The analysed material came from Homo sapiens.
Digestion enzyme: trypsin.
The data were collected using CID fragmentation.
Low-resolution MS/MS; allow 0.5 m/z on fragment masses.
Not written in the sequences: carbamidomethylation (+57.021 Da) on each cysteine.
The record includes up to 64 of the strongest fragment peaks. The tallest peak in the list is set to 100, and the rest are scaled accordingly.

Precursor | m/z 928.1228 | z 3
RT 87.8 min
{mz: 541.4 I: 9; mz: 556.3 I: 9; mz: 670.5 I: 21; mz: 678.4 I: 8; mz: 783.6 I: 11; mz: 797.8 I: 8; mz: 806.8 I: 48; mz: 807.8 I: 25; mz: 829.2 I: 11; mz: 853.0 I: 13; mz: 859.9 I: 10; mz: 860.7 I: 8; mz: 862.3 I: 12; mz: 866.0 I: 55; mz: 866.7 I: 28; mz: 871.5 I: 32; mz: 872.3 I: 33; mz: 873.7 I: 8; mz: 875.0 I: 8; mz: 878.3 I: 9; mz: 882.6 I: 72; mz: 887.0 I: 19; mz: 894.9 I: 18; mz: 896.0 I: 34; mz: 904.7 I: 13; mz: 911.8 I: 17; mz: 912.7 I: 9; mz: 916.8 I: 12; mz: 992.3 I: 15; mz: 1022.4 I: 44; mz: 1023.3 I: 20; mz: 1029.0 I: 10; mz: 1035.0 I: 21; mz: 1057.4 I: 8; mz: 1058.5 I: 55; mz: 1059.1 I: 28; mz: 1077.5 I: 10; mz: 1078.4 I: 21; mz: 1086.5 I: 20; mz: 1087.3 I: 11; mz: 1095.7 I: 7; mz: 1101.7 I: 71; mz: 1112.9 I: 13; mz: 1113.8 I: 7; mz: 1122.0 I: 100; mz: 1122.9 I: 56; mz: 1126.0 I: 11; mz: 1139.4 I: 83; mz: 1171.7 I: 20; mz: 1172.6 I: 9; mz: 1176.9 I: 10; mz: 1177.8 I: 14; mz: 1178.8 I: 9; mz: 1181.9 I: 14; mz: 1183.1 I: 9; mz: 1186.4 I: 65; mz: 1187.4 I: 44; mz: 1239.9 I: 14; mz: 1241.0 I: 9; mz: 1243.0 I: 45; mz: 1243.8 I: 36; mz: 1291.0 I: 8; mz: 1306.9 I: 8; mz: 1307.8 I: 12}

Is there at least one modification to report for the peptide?
The answer is yes: methylation on E10.

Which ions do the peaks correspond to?
* 670.5 = y_6
* 556.3 = y_10²⁺
* 806.8 = y_14²⁺
* 1022.4 = y_17²⁺ +CQE(me)
* 1086.5 = y_18²⁺ +Q
* 1122.0 = y_19²⁺ +A
* 1186.4 = y_20²⁺ +E
* 1243.0 = y_21²⁺ +L
* 1306.9 = y_22²⁺ +Q
* 871.5 = y_22³⁺
* 541.4 = b_5
* 1171.7 = b_10
* 887.0 = b_15²⁺
* 1057.4 = b_18²⁺ +VQI
* 1239.9 = b_21²⁺ +HDI
* 1172.6 = b_10 M+1

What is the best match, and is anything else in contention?
1. VAQLEAQCQE(me)PCKDTVQIHDITGK - good, 85%

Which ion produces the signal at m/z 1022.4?
m/z 1022.4 represents y_17²⁺, namely the last 17 residues (CQEPCKDTVQIHDITGK), charge 2+.

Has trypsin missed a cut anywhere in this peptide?
1 left uncut: after K13.

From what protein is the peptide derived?
Fibrinogen gamma chain (FGG, P02679), residues 154 to 177.